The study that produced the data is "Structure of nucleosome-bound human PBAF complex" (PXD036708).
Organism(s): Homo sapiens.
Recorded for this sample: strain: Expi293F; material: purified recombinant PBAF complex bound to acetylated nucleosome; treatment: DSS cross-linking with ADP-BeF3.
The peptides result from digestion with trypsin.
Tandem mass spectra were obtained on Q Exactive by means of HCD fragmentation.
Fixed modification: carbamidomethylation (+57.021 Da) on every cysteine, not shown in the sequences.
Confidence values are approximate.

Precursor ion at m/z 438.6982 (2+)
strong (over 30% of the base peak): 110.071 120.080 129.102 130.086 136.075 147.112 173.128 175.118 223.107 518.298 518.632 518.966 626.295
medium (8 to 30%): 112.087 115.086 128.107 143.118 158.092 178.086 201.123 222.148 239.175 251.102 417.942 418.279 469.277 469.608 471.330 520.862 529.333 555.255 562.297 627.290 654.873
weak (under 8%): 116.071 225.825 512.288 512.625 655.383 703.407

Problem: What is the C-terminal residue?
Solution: K, that is, lysine.

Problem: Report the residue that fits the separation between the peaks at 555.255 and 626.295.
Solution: The gap comes to 71.040. The residue that fits is alanine (A), residue mass 71.037.

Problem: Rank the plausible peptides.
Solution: YSANFM[Oxidation]K [0.95]

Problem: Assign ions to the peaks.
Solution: 120.080 (Imm-F), 129.102 (y(1)-H2O), 130.086 (y(1)-NH3), 136.075 (Imm-Y), 147.112 (y(1)), 223.107 (a(2)), 251.102 (b(2)), 555.255 (y(4)), 562.297 (y(5)-CH4SO), 626.295 (y(5))

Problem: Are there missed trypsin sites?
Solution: No site was missed.